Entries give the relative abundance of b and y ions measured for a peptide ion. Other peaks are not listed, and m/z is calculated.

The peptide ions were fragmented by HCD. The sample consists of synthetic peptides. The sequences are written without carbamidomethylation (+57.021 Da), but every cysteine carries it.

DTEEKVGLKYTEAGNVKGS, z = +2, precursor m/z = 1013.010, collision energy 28
217.0819	8	b2
291.1663	95	y3
346.1245	14	b3
390.2347	17	y4
475.1671	36	b4
504.2776	6	y5
561.2991	17	y6
603.2620	21	b5
632.3362	28	y7
702.3304	73	b6
759.3519	14	b7
761.3788	11	y8
775.9305	20	y15^2
818.3967	42	b15^2
840.4518	38	y16^2
862.4265	22	y9
867.9308	60	b16^2
872.4360	30	b8
904.9731	14	y17^2
931.9783	100	b17^2
955.4969	56	y18^2
960.4891	66	b18^2
1000.5309	19	b9
1025.4899	31	y10
1153.5848	23	y11
1163.5942	10	b10
1264.6420	8	b11
1266.6688	6	y12
1323.6903	46	y13
1393.6846	10	b12
1422.7587	16	y14

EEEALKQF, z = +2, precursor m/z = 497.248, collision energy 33
166.0863	93	y1
259.0925	37	b2
268.1656	4	y4^2
294.1448	45	y2
350.6792	3	b6^2
388.1351	12	b3
422.2398	100	y3
459.1722	7	b4
535.3239	34	y4
572.2562	4	b5
606.3610	34	y5
735.4036	22	y6
828.4098	10	b7
864.4462	12	y7

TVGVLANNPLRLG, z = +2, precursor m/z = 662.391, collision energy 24
189.1234	8	y2
201.1234	60	b2
258.1448	48	b3
345.2245	24	y3
357.2133	56	b4
427.7458	1	y8^2
458.3085	4	y4
470.2973	21	b5
484.2878	10	y9^2
533.8220	4	y10^2
541.3344	9	b6
555.3613	50	y5
562.3328	23	y11^2
568.3328	75	b11^2
611.8669	4	y12^2
624.8748	19	b12^2
655.3774	3	b7
669.4042	24	y6
769.4203	11	b8
783.4471	49	y7
854.4843	78	y8
866.4730	1	b9
967.5684	100	y9
979.5571	4	b10
1066.6367	6	y10
1123.6582	76	y11
1135.6582	3	b11

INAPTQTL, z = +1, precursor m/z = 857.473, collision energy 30
132.1019	13	y1
228.1343	26	b2
299.1714	25	b3
361.2082	12	y3
497.2718	20	b5
559.3086	100	y5
625.3304	10	b6
630.3457	61	y6
726.3781	17	b7